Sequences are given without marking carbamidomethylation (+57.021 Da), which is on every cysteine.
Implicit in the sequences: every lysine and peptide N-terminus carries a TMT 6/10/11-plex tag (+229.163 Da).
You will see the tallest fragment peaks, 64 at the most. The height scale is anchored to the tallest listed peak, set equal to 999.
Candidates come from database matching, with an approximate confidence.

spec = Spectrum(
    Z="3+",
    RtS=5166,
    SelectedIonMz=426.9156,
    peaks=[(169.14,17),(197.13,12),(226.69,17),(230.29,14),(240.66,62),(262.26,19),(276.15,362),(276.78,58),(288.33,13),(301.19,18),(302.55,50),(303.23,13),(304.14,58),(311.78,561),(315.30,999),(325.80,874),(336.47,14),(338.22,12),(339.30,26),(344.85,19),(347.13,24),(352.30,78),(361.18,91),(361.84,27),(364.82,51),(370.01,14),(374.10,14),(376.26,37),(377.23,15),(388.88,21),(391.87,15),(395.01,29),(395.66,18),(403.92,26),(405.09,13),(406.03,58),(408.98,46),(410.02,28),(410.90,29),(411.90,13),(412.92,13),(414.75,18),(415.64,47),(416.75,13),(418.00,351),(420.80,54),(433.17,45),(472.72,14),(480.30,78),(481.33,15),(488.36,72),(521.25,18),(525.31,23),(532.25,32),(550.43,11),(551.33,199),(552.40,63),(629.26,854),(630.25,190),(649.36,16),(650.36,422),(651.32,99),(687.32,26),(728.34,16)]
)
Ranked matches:
* IHAVPVEER, almost certain, 99%
Mods: only the fixed ones
Chemical formula: C54[13C]4H96N15[15N]O16
Theoretical neutral mass: 1277.7295 Da
Explained intensity: 68%
Bond coverage: 6 of 8
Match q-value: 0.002
Order not shown by the fragments: I1-H2, E8-R9
Fragment assignments: 240.66 (b2++) | 276.15 (b3++) | 304.14 (y2) | 315.30 (y5++ or a1) | 325.80 (b4++) | 364.82 (y6++) | 433.17 (y3) | 480.30 (b2) | 481.33 (b2 isotope) | 488.36 (b7++) | 532.25 (y4) | 551.33 (b3) | 552.40 (b3 isotope) | 629.26 (y5) | 630.25 (y5 isotope) | 650.36 (b4) | 651.32 (b4 isotope)

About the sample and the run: Species sampled: Rattus norvegicus. Recorded for this sample: strain: Han Wistar (RjHan:WI); time: 12 weeks on diet; diet: CDAA and CSAA animals mixed in one TMT plex. Peptides were generated by digestion with trypsin. Instrument used: Orbitrap Fusion Lumos. Fragmentation used: CID. The fragment scans are low resolution (about ±0.5 m/z).